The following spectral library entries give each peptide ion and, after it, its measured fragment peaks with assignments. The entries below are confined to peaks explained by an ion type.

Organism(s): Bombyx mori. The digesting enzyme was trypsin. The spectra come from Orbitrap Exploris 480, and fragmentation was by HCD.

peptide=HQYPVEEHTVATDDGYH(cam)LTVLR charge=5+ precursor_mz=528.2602
249.097	16	b2-NH3
263.625	12	b4++
266.125	33	b2
326.171	6	int(PVE)
387.270	10	y3
396.152	10	int(EEH)
398.247	24	y6++
411.176	30	b3-H2O
429.188	100	b3
488.321	30	y4
508.291	19	y8++
552.255	17	b9-H2O++
565.802	13	y9++
601.407	44	y5
614.312	8	y10-H2O++
623.317	14	y10++
625.305	9	b5
673.843	6	y11++
709.356	7	y12++
795.487	19	y6
809.423	8	y14++
883.395	11	b7
Chance of being right: 90%